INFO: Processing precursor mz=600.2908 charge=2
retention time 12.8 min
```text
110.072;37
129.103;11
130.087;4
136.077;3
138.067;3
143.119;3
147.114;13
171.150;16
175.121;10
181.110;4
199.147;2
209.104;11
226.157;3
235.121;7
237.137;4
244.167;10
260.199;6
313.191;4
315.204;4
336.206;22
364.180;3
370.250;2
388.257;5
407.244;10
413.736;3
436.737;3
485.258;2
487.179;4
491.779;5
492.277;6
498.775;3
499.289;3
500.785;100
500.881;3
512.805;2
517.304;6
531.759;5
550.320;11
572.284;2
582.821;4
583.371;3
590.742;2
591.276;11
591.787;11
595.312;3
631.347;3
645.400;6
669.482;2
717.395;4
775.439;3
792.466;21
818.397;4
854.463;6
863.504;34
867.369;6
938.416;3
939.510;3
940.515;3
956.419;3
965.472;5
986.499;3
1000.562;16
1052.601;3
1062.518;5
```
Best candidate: HPFDTTADAPK
Certainty: 99%
Mods: none
Mass error: +4.3 ppm
Matched intensity: 24%
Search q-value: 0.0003
Protein match: Alpha/beta hydrolase (C3Y92_19250, A0A4P6HUS7)
Position in protein: 200-210
Order not shown by the fragments: D4-D8
Peak assignments: immonium H = 110.072 | y1-18 = 129.103 | y1-17 = 130.087 | y1 = 147.114 | y2-18 = 226.157 | b2 = 235.121 | y2 = 244.167 | y3 = 315.204 | b3-18 = 364.180 | y10^2 = 531.759 | y8 = 818.397 | b8-18 = 867.369 | b9-18 = 938.416 | b9 = 956.419 | y9 = 965.472 | y10 = 1062.518
Likely also present: VVHAFKEQLK (2+), giving b2 = 199.147 | y2 = 260.199 | b3 = 336.206 | y3 = 388.257 | b4 = 407.244 | y4 = 517.304 | y5 = 645.400 | y6 = 792.466 | y7 = 863.504 | b8 = 939.510 | y8 = 1000.562 | b9 = 1052.601

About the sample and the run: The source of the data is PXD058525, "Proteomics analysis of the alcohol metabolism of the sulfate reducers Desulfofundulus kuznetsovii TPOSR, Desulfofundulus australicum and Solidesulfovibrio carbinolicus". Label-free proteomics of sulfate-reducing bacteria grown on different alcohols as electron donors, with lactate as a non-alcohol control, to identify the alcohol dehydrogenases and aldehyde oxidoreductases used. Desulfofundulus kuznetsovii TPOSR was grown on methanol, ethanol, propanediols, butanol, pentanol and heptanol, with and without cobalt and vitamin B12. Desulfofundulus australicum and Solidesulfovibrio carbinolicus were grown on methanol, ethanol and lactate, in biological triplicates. The sample: material: cells; genotype: wild type; treatment: electron donor: methanol; dose: 20 mM; medium: sulfate basal medium with cobalt and vitamin B12; time: mid-exponential phase. Cleavage enzyme: trypsin. Data were collected with HCD fragmentation on Orbitrap Exploris 480.